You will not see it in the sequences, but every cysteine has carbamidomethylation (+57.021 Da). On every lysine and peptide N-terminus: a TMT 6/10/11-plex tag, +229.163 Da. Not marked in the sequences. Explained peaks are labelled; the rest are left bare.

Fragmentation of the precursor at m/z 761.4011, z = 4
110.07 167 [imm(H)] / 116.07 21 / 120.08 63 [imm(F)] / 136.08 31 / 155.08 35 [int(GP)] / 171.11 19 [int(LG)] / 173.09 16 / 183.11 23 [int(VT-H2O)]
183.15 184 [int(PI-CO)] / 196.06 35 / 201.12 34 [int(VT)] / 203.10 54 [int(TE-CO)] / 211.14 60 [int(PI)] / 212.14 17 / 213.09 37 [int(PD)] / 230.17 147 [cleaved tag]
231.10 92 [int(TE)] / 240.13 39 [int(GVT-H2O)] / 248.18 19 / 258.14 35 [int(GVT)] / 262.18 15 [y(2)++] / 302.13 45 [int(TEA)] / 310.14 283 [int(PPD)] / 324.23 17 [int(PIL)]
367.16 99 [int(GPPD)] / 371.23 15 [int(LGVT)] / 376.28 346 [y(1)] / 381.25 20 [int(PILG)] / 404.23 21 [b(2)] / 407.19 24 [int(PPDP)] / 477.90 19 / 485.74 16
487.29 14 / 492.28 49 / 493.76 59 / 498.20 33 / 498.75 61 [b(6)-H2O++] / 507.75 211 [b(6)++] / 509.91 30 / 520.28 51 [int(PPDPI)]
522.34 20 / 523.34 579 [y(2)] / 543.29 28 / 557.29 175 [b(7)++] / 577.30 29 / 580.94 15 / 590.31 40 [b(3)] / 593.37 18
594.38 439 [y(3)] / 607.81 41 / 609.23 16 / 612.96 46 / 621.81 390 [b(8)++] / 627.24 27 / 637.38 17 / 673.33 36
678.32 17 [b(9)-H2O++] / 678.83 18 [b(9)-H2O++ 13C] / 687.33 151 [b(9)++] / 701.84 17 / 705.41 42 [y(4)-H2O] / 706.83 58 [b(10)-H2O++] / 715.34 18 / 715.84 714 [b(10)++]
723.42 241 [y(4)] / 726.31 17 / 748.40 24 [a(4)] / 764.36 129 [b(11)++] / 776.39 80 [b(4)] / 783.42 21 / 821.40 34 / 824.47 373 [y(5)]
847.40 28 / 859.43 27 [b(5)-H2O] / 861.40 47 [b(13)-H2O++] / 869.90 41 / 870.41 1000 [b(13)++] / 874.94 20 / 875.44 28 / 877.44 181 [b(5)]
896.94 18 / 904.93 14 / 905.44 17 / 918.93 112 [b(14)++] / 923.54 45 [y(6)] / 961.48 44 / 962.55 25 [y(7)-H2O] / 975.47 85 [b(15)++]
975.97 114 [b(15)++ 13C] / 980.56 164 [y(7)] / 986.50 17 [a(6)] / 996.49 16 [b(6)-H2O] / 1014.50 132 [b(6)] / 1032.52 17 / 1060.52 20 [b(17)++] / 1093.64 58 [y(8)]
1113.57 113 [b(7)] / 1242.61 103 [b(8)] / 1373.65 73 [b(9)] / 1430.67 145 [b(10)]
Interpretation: SSWWTHVEMGPPDPILGVTEAFK
Certainty: confident
PTMs: only the fixed ones
Elemental formula: C136[13C]8H214N30[15N]2O38S
Monoisotopic mass: 3041.5727 Da
Precursor error: +0.9 ppm
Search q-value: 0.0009
Protein: Aspartate aminotransferase, mitochondrial (Got2, P05202)
Protein's organism: Mus musculus
Precursor neutral mass: 3041.575 Da
Specificity: one end was not made by the enzyme
Residues whose order the peaks leave open: S1-S2, P12-D13

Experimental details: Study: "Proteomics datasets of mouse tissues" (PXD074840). In terms of species, the sample is from Mus musculus. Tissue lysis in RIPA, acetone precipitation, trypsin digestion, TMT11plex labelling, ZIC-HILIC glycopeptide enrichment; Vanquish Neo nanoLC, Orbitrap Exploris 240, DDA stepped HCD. Enzymatic digestion was performed using trypsin. Setup: Orbitrap Exploris 240, HCD.